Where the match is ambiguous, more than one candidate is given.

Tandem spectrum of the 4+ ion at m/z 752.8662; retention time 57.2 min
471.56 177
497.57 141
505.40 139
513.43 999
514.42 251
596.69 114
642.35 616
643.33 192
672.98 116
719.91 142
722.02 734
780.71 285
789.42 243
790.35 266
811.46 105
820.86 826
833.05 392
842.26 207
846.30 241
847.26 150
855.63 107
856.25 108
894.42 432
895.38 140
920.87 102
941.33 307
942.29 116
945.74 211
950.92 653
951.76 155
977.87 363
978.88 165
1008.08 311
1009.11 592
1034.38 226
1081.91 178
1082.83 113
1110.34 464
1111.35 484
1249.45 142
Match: (+304.21)-C(+57.02)TYLVLDEADRM(+15.99)LDM(+15.99)GFEPQIR (prob. 0.99)
Molecular formula: C122[13C]7H206N33[15N]O42S3 | Matched intensity: 57% | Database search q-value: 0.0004 | Protein match: RNA helicase (Ddx17, A6HSS3)
Ion assignments: 513.43 y4 | 514.42 y4 isotope | 642.35 y5 | 643.33 y5 isotope | 789.42 y6 | 820.86 b11++ or y13++ | 842.26 b4 | 846.30 y7 | 847.26 y7 isotope | 856.25 y14++ | 894.42 b12++ | 920.87 y15++ | 941.33 b5 | 942.29 b5 isotope | 950.92 b13++ | 977.87 y16++ | 1034.38 y17++ | 1081.91 b15++ | 1110.34 b16++

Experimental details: This one is from Rattus rattus. Sample details: material: INS-1E insulinoma cells; strain: INS-1E. enzyme=trypsin. Mass spectrometer: LTQ Orbitrap Velos. Fragmentation method: CID. Fragment masses are of low resolution, good to about 0.5 m/z.